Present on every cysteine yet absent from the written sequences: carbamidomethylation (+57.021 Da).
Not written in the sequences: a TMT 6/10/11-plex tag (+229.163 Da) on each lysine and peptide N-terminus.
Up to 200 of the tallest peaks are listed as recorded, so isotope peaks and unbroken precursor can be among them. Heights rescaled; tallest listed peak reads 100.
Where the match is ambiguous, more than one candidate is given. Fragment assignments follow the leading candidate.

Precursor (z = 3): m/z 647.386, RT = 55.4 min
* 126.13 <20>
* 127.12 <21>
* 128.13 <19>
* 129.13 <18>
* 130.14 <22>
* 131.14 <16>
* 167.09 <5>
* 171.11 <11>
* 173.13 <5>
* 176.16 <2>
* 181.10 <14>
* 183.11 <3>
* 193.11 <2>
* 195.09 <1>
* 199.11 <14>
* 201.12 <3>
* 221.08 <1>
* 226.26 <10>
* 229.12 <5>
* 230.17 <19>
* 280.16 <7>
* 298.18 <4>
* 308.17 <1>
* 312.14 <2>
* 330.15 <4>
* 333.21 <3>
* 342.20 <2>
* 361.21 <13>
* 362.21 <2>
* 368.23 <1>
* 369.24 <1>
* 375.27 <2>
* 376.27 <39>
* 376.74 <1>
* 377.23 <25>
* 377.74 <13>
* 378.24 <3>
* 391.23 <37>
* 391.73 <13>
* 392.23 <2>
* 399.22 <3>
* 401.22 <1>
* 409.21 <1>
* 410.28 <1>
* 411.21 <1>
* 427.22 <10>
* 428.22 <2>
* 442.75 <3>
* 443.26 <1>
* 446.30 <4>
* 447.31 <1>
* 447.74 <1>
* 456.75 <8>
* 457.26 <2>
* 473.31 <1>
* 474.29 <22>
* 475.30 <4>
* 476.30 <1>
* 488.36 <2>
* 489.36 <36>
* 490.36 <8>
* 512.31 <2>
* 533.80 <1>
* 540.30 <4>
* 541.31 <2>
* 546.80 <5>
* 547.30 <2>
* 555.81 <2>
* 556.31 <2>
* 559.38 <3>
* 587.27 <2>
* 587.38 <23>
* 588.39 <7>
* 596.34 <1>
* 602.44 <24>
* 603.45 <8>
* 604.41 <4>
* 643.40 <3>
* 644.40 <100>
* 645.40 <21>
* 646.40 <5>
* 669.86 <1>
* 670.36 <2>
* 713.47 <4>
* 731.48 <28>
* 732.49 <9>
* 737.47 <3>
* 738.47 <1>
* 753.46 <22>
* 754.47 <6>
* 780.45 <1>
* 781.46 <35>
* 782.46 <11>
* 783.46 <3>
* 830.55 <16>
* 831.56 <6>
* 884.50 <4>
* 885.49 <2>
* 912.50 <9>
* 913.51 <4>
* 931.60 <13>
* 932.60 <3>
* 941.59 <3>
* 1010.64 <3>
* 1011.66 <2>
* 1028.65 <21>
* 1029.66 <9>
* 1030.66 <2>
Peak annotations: [(376.27, "y1"), (489.36, "y2"), (602.44, "y3"), (731.48, "y4"), (830.55, "y5"), (931.60, "y6"), (1028.65, "y7"), (361.21, "b1"), (474.29, "b2"), (587.38, "b3"), (644.40, "b4"), (781.46, "b5"), (391.23, "b5(2+)"), (912.50, "b6"), (456.75, "b6(2+)"), (555.81, "b8(2+)"), (669.86, "b10(2+)"), (713.47, "y4-18"), (1010.64, "y7-18"), (447.74, "b6-18(2+)"), (546.80, "b8-18(2+)"), (596.34, "b9-18(2+)"), (333.21, "a1"), (446.30, "a2"), (753.46, "a5"), (884.50, "a6"), (167.09, "GH-28 internal"), (171.11, "LG internal"), (173.13, "TV-28 internal"), (181.10, "PT-18 internal"), (183.11, "TV-18 internal"), (195.09, "GH internal"), (199.11, "PT internal"), (201.12, "TV internal"), (229.12, "VE internal"), (280.16, "PTV-18 internal"), (298.18, "PTV internal"), (342.20, "VEL internal"), (427.22, "PTVE internal"), (540.30, "PTVEL internal"), (230.17, "whole tag"), (126.13, "tag reporter"), (127.12, "tag reporter"), (128.13, "tag reporter"), (129.13, "tag reporter"), (130.14, "tag reporter"), (131.14, "tag reporter"), (362.21, "b1 iso1"), (391.73, "b5(2+) iso1"), (428.22, "PTVE internal iso1"), (447.31, "a2 iso1"), (457.26, "b6(2+) iso1"), (475.30, "b2 iso1"), (476.30, "b2 iso2"), (490.36, "y2 iso1"), (541.31, "PTVEL internal iso1"), (547.30, "b8-18(2+) iso1"), (556.31, "b8(2+) iso1"), (588.39, "b3 iso1"), (603.45, "y3 iso1"), (645.40, "b4 iso1"), (646.40, "b4 iso2"), (670.36, "b10(2+) iso1"), (732.49, "y4 iso1"), (754.47, "a5 iso1"), (782.46, "b5 iso1"), (783.46, "b5 iso2"), (913.51, "b6 iso1"), (932.60, "y6 iso1"), (1029.66, "y7 iso1"), (1030.66, "y7 iso2")]
Possible sequences:
* MLLGHMPTVELLK (confidence 99%)
Modifications: only the fixed ones | Theoretical neutral mass: 1939.1404 Da | Explained intensity: 87% | Backbone bonds with an ion: 12 of 12

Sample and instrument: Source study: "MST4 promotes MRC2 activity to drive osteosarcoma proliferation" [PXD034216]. The sample was prepared from Homo sapiens. Recorded for this sample: strain: SaOS-2; material: osteosarcoma cells; tmt mix: MST4 overexpression and empty vector control, three replicates each. The peptides result from digestion with trypsin. Spectra were acquired by HCD fragmentation; the instrument was Orbitrap Fusion.